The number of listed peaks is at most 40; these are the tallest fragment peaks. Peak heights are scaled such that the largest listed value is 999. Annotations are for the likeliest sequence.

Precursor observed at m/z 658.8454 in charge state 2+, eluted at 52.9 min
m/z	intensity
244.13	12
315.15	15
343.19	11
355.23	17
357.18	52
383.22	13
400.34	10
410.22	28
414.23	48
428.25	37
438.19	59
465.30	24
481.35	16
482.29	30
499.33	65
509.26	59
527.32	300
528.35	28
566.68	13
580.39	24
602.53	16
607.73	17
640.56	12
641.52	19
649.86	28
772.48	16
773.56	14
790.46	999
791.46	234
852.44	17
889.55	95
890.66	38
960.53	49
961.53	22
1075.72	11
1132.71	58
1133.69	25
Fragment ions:
y4: 465.30
y5: 580.39
y7: 790.46
y8: 889.55
y9: 960.53
y11: 1132.71
b4: 357.18
b5: 428.25
b6: 527.32
b9: 852.44
y7-H2O: 772.48
b5-H2O: 410.22
b6-H2O: 509.26
a6: 499.33
prec-H2O 2+: 649.86
b6 isotope: 528.35
y7 isotope: 791.46
y8 isotope: 890.66
y9 isotope: 961.53
y11 isotope: 1133.69
Interpretation: LAGDAVPLDGFNK, 99%
PTMs: none
Calculated mass: 1315.6772 Da
Intensity explained: 87%
Backbone bonds with an ion: 6 of 12
Protein: PTS system, fructose-specific IIC component (SAMN02745229_00588, A0A1M5TQ28)
Protein's organism: Butyrivibrio fibrisolvens
Precursor neutral mass: 1315.676 Da
Order taken from the database: L1-A2, G3-D4, P7-L8, G10-K13

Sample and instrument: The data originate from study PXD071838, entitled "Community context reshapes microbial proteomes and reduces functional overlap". Seven gut bacterial species were grown in YCFA medium with wheat straw fiber or fructose as single cultures, pairwise cultures and four-member consortia to test how community partners reshape each species' proteome. Cell pellets and culture supernatants were profiled by GeLC-MS/MS or fractionated shotgun proteomics. The digest was prepared with trypsin. Ion dissociation was performed by CID. Fragment masses are of low resolution, good to about 0.5 m/z.